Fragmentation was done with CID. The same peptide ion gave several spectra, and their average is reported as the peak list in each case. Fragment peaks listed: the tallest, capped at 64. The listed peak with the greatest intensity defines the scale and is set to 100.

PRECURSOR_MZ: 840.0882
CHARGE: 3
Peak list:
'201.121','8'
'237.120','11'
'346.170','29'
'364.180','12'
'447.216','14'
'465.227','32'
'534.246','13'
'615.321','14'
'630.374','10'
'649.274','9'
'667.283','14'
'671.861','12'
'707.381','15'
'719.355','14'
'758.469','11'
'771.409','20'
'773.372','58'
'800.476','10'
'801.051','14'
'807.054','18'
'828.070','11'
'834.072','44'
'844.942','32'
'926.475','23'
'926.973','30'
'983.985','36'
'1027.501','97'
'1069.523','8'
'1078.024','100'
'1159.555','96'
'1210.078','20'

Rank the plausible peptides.
1. VTYTSDYFQALYEHAVELIQK | very high

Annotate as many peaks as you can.
201.121 b2, 346.170 b3-H2O, 364.180 b3, 447.216 b4-H2O, 465.227 b4, 534.246 b5-H2O, 615.321 y10++, 630.374 y5, 649.274 b6-H2O, 667.283 b6, 671.861 y11++, 707.381 y12++, 771.409 y13++, 773.372 y19+++, 800.476 y7, 807.054 y20+++, 834.072 precursor-H2O+++, 844.942 y14++, 926.475 y15++, 926.973 y15++ 13C, 983.985 y16++, 1027.501 y17++, 1078.024 y18++, 1159.555 y19++, 1210.078 y20++